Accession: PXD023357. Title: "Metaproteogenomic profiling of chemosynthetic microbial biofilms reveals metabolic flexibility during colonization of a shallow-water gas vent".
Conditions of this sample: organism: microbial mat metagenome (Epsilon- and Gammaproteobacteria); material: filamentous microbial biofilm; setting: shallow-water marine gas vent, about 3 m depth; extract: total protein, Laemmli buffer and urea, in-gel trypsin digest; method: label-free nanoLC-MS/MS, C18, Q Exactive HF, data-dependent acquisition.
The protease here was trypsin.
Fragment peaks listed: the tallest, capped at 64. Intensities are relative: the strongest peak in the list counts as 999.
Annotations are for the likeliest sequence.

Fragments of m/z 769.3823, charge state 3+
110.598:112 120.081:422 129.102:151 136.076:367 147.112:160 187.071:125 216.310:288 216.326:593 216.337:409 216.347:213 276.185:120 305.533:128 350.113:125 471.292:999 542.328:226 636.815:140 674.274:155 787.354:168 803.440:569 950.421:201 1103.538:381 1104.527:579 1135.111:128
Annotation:
y1 +K: 147.11
y4 +PNL: 471.29
y5 +A: 542.33
y8 +GGF: 803.44
y11 +GDE: 1104.53
b11: 1103.54
y1-H2O: 129.10
internal GE: 187.07
immonium F: 120.08
Match: KIIDGMGESTAVGDEGGFAPNLK
Confidence: 90%
Mods: none | Molecular formula: C99H160N26O35S | Mass error: -0.4 ppm | Bond coverage: 6 of 22 | Neutral mass: 2305.125 Da | Stretches of unproven order: K1-A11, G13-E15, G16-F18, P20-L22